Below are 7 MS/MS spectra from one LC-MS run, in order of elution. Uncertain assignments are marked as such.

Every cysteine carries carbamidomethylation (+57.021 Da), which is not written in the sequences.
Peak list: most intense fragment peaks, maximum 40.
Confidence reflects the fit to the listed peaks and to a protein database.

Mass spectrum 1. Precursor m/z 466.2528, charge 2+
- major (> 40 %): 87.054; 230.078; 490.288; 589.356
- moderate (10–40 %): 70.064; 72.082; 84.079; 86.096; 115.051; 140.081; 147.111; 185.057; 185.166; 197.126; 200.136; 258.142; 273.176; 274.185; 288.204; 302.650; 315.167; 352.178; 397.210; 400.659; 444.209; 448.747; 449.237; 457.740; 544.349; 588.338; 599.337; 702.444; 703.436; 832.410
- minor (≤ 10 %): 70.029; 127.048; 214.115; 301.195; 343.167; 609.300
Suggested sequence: DNLTVNVR selected as M+1
Assignment confidence: 85%
Not ruled out: n/a
Chemical formula: C38H67N13O14 | Calculated monoisotopic mass: 929.4930 Da | Backbone bonds with an ion: 4 of 7 | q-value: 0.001 | Order taken from the database: D1-N2, V5-N6, V7-R8
Interpreted peaks: 72.082 = imm V, 86.096 = imm L/I, 230.078 = b2, 274.185 = y2, 315.167 = a3, 343.167 = b3, 444.209 = b4, 588.338 = y5

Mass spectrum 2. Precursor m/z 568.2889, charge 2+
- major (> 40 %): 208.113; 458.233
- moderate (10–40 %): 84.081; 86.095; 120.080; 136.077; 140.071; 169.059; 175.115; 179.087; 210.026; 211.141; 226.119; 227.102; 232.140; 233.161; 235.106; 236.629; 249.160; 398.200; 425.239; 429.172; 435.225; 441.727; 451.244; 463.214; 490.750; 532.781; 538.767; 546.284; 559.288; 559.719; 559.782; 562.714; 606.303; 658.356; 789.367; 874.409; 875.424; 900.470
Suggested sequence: AYLDTIPEGR selected as M+1
Assignment confidence: 30%
Not ruled out: n/a
Interpreted peaks: 86.095 = imm L/I, 175.115 = y1, 232.140 = y2, 235.106 = b2, 458.233 = y4, 463.214 = b4, 900.470 = y8

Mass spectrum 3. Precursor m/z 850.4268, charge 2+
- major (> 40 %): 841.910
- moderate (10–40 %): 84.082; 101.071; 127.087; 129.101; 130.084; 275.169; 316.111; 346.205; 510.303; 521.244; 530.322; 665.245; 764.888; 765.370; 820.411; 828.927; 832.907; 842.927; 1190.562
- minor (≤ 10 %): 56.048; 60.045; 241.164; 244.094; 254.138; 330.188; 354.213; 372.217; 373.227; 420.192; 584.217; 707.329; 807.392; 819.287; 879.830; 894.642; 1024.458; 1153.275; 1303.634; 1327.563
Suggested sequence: K(carb)PQLDDETAEALAQK
Assignment confidence: 85%
Not ruled out: n/a
Chemical formula: C71H118N20O28 | Calculated monoisotopic mass: 1698.8424 Da | Backbone bonds with an ion: 7 of 14 | Order taken from the database: P2-Q3, D5-A9, A11-L12, Q14-K15
Interpreted peaks: 84.082 = imm K-NH3, 101.071 = imm Q, 129.101 = y1-H2O, 130.084 = y1-NH3, 241.164 = a2, 275.169 = y2, 346.205 = y3, 510.303 = b4, 521.244 = b9(2+), 530.322 = y5, 764.888 = y14(2+), 841.910 = precursor-NH3(2+), 1024.458 = b9-NH3, 1190.562 = y11, 1303.634 = y12

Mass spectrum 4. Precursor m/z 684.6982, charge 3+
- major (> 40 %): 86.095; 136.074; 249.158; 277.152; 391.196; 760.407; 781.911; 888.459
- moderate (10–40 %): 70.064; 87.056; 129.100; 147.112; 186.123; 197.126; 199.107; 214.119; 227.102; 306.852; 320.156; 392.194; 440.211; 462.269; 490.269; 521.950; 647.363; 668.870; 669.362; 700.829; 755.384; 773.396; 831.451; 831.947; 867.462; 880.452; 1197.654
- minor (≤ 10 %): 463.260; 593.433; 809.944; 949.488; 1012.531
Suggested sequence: no confident match

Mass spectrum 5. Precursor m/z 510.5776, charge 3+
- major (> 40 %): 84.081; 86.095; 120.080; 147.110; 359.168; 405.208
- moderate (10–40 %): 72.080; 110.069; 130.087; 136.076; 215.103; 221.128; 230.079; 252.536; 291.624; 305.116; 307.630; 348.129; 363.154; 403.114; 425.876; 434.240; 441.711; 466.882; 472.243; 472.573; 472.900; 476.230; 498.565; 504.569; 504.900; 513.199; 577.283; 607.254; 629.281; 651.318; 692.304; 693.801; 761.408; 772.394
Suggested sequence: no confident match

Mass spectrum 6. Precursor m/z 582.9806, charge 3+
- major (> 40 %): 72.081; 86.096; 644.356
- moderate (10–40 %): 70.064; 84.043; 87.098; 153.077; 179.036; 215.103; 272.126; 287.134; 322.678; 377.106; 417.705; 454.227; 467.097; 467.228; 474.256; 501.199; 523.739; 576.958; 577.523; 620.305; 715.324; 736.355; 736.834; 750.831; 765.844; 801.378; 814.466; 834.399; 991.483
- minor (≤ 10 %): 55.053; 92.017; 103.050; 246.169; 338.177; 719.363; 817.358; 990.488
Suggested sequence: unassigned

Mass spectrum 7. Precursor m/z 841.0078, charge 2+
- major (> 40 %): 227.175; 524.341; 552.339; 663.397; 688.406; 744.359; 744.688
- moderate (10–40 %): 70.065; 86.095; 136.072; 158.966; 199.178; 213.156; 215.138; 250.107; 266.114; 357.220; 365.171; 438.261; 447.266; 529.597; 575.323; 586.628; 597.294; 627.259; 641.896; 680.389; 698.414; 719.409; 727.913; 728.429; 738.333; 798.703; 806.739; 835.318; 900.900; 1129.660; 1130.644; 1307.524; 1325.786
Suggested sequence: ILEPVGALSIIQK(carb)TR
Assignment confidence: 80%
Not ruled out: n/a
Interpreted peaks: 70.065 = imm P, 86.095 = imm L/I, 199.178 = a2, 227.175 = b2, 447.266 = y3, 524.341 = a5, 552.339 = b5, 575.323 = y4, 663.397 = y12(2+), 680.389 = b7, 688.406 = y5, 719.409 = y13-NH3(2+), 727.913 = y13(2+), 1129.660 = y10, 1325.786 = y12

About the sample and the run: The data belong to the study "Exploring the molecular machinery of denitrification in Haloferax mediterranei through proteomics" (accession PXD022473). Source organism: Haloferax mediterranei ATCC 33500. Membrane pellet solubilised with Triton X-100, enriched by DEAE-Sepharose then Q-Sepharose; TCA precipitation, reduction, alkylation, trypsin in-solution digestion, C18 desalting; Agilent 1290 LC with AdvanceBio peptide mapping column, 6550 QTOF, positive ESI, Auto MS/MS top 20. The sample: strain: R-4 (ATCC 33500); material: membrane fraction (detergent micelles); genotype: wild type; treatment: anaerobic with 50 mM nitrate (denitrifying); time: 6 days anaerobic incubation; medium: 20% salt water with 0.5% yeast extract; extract: Triton X-100 solubilised membrane proteins; method: reversed-phase peptide LC, positive ESI QTOF, Auto MS/MS. The digest was prepared with trypsin. Spectra were acquired by CID fragmentation.